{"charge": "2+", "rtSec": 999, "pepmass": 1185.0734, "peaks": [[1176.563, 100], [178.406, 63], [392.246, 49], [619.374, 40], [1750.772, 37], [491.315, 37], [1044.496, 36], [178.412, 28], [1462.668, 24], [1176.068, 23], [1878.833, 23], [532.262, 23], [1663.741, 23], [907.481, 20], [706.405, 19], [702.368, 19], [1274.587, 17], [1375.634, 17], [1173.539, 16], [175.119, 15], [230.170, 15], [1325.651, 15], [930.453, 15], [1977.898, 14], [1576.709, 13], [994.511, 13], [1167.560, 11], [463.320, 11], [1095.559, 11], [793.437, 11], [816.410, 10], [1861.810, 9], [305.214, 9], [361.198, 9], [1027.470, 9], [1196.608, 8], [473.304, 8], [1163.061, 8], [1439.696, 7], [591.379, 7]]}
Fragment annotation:
  175.119 y1+ +R
  361.198 y2+ +W
  532.262 y4+ +GN
  702.368 y6+ +GL
  816.410 y7+ +N
  930.453 y8+ +N
  1044.496 y9+ +N
  1173.539 y10+ +E
  1274.587 y11+ +T
  1375.634 y12+ +T
  1462.668 y13+ +S
  1576.709 y14+ +N
  1663.741 y15+ +S
  1750.772 y16+ +S
  1878.833 y17+ +Q
  1977.898 y18+ +V
  392.246 b1+ +[TMTpro]-S
  491.315 b2+ +V
  619.374 b3+ +Q
  706.405 b4+ +S
  793.437 b5+ +S
  907.481 b6+ +N
  994.511 b7+ +S
  1095.559 b8+ +T
  1196.608 b9+ +T
  1325.651 b10+ +E
  1439.696 b11+ +N
  1027.470 y9-NH3+
  1861.810 y17-NH3+
  473.304 b2-H2O+
  463.320 a2+
  591.379 a3+
  1176.068 precursor-H2O++
  1176.563 precursor-NH3++
  305.214 whole tag
Candidate: [TMTpro]-SVQSSNSTTENNNGLGNWR
Confidence in the match: 0.99
Other candidates: -
Modifications: a TMTpro tag on the N-terminus
Calculated monoisotopic mass: 2368.1328 Da
Intensity explained: 85%
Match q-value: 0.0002
Protein's organism: Homo sapiens
Residues the ladder does not order: G14-L15, G16-N17

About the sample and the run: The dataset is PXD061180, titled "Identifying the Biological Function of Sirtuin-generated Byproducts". The biological material was derived from Homo sapiens. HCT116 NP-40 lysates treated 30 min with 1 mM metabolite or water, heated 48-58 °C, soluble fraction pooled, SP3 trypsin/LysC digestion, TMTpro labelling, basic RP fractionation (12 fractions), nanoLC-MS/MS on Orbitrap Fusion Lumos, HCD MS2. Sample details: strain: HCT116; material: cell lysate; extract: soluble fraction after 48-58 °C heat gradient; multiplexed treatments: water control, O-acetyl-ADP-ribose, ADP-ribose, nicotinamide, NAD, AMP (1 mM each). Enzymatic digestion was performed using trypsin. Instrument = Orbitrap Fusion Lumos; fragmentation = HCD.